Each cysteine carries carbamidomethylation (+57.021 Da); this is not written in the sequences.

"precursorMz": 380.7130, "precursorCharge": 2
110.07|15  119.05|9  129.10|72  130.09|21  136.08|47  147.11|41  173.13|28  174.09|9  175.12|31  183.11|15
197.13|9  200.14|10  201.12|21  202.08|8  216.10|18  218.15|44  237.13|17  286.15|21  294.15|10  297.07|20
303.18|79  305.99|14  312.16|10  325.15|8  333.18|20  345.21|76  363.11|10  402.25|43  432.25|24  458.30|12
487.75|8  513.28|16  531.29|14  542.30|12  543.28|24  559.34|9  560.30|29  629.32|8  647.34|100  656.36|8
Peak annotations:
- y(1)+, 147.11
- y(2)+, 218.15
- y(3)+, 333.18
- y(4)+, 432.25
- y(5)+, 560.30
- y(6)+, 647.34
- b(2)+, 201.12
- b(5)+, 543.28
- y(1)-H2O+, 129.10
- y(1)-NH3+, 130.09
- y(2)-H2O+, 200.14
- y(5)-H2O+, 542.30
- y(6)-H2O+, 629.32
- b(2)-H2O+, 183.11
- b(3)-NH3+, 312.16
- a(2)+, 173.13
- internal-SQ, 216.10
Best match: LSQVDAK (confidence 0.90); ISQVDAK (confidence 0.10)
The sequence fits with Ile and with Leu.
Mods: none
Monoisotopic mass: 759.4127 Da
Mass error: -1.6 ppm
Bonds covered: 6 of 6
Measured neutral mass: 759.411 Da
Order not shown by the fragments: none

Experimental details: Sample species: Homo sapiens. The proteins were cleaved with trypsin. Peptides were fragmented with HCD.